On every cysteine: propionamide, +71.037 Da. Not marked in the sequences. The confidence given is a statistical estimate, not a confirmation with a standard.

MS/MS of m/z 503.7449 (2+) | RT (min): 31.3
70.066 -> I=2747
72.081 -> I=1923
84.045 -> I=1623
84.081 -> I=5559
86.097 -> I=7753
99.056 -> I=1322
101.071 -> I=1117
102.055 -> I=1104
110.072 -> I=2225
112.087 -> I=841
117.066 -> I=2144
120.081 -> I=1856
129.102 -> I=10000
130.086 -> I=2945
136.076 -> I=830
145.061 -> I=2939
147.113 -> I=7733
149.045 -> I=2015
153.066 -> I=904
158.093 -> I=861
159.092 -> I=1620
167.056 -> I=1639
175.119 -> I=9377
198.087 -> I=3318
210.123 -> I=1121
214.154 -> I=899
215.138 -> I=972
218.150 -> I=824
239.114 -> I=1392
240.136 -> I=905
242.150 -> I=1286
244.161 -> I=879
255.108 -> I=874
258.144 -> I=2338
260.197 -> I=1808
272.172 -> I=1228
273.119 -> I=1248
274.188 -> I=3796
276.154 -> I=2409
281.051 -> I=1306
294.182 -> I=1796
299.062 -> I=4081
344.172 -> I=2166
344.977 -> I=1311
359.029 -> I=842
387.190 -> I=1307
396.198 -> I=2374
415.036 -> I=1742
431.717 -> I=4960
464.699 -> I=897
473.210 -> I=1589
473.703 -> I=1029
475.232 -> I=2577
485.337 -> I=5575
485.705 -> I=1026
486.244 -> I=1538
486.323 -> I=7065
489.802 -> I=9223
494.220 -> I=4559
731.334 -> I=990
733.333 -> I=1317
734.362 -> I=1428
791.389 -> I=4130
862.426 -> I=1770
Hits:
  GSAGSNKEEK, probability 99%
Modified residues: none
Elemental formula: C39H67N13O18
Bonds covered: 6 of 9
From protein: Ribosome quality control complex subunit NEMF (NEMF, O60524)
Residues: 899-908
Organism: Homo sapiens
Observed mass: 1005.475 Da
Specificity: one end was not made by the enzyme
Peak labels: immonium E-H2O = 84.045, immonium K-NH3 = 84.081, immonium E = 102.055, a2 = 117.066, y1-H2O = 129.102, y1-NH3 = 130.086, b2 = 145.061, y1 = 147.113, b3-H2O = 198.087, b4-H2O = 255.108, y2-H2O = 258.144, b4 = 273.119, y2 = 276.154, y3-H2O = 387.190, y7^2 = 396.198, y8^2 = 431.717, y9^2 = 475.232, b8 = 731.334, y6 = 734.362, y7 = 791.389, y8 = 862.426

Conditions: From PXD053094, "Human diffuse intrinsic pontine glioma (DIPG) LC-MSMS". The sample was sourced from Homo sapiens. Recorded for this sample: material: anti-Flag immunoprecipitate from whole-cell lysate; extract: Flag affinity pull-down, SDS-PAGE gel bands. Protease for the digest: trypsin. Precursors were fragmented using HCD; instrument: Q Exactive HF.